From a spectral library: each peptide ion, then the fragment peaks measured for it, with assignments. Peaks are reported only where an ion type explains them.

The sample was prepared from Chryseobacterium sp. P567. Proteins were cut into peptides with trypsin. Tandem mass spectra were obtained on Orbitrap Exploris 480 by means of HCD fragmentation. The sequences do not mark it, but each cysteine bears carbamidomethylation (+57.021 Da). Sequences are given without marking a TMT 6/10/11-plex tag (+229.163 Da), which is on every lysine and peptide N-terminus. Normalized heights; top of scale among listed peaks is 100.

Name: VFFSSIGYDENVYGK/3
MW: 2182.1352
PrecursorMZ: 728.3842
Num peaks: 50
120.08 5 Imm-F
136.08 46 Imm-Y
186.12 6 internal NV-CO
193.10 10 internal GY-CO
214.12 2 internal NV
217.08 3 internal DE-CO
221.09 6 internal GY
226.08 4 internal EN-H2O
230.17 18 intact tag
244.09 4 internal EN
245.08 14 internal DE
251.10 2 internal YD-CO
279.10 6 internal YD
301.24 3 a(1)
329.24 11 b(1)
336.12 9 internal GYD
341.11 3 internal DEN-H2O
359.12 5 internal DEN
376.28 13 y(1)
408.14 2 internal YDE
433.30 59 y(2)
449.20 2 internal IGYD
458.19 2 internal DENV
476.31 12 b(2)
595.38 2 a(3)
596.36 100 y(3)
623.38 13 b(3)
692.40 5 b(4)-H2O
695.43 12 y(4)
710.41 14 b(4)
769.44 5 a(5)
779.43 20 b(5)-H2O
792.45 2 y(5)-NH3
797.44 38 b(5)
809.47 8 y(5)
882.53 5 a(6)
892.51 8 b(6)-H2O
910.52 16 b(6)
921.49 2 y(6)-NH3
938.51 2 y(6)
949.54 2 b(7)-H2O
967.55 31 b(7)
1036.51 2 y(7)-NH3
1053.54 2 y(7)
1102.61 4 a(8)
1130.61 7 b(8)
1245.64 9 b(9)
1374.68 4 b(10)
1488.73 3 b(11)
1489.72 3 b(11) iso1
Assignment confidence: high

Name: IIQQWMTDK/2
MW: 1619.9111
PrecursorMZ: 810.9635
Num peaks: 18
230.17 100 intact tag
315.26 24 a(1)
343.25 45 b(1)
376.28 58 y(1)
456.34 26 b(2)
491.30 10 y(2)
584.40 23 b(3)
592.35 16 y(3)
712.46 22 b(4)
723.39 19 y(4)
802.45 11 p-NH3^2
898.53 12 b(5)
909.47 20 y(5)
1012.54 11 b(6)-NH3
1037.53 13 y(6)
1165.59 14 y(7)
1245.65 13 b(8)
1278.67 19 y(8)
Assignment confidence: high